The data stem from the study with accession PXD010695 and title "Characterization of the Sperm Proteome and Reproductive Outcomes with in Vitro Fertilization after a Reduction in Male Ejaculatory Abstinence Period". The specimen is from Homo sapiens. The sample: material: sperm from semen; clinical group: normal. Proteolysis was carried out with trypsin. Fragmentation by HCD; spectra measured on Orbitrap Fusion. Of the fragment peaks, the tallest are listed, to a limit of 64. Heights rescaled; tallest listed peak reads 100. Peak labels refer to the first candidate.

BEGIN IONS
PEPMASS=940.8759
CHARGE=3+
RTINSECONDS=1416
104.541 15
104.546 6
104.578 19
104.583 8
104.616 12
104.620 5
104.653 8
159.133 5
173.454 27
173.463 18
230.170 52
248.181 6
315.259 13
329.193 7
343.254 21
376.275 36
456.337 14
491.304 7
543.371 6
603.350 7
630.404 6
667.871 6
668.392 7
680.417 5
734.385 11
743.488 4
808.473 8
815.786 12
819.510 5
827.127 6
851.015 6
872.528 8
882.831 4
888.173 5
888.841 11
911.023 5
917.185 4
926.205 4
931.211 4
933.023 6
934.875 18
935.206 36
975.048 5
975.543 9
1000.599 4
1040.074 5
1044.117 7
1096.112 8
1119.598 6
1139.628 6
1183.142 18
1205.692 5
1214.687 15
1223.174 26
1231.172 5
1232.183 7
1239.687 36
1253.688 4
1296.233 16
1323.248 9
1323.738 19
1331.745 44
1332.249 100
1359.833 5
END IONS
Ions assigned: 230.170 [tag ion] | 315.259 [a1+] | 343.254 [b1+] | 376.275 [y1+] | 456.337 [b2+] | 491.304 [y2+] | 543.371 [b3+] | 603.350 [y7++] | 630.404 [b4+] | 667.871 [y8++] | 734.385 [y5+] | 743.488 [b5+] | 808.473 [b10++] | 872.528 [b6+] | 911.023 [y10++] | 934.875 [precursor-H2O+++] | 935.206 [precursor-NH3+++] | 975.048 [y11++] | 975.543 [y11++ isotope] | 1000.599 [b7+] | 1044.117 [b12++] | 1096.112 [y13++] | 1139.628 [y14++] | 1183.142 [y15++] | 1205.692 [y7+] | 1223.174 [b16++] | 1231.172 [y16-NH3++] | 1239.687 [y16++]
Candidate peptides:
  [+229.1629]-IISSIEQK[+229.1629]EENK[+229.1629]GGEDK[+229.1629] - 0.99
Modifications: a TMT 6/10/11-plex tag on the N-terminus, a TMT 6/10/11-plex tag on K8, a TMT 6/10/11-plex tag on K12 and a TMT 6/10/11-plex tag on K17
Calculated monoisotopic mass: 2819.6052 Da
Precursor mass error: +0.2 ppm
Matched intensity: 47%
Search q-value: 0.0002
Protein's organism: Homo sapiens
Measured neutral mass: 2819.606 Da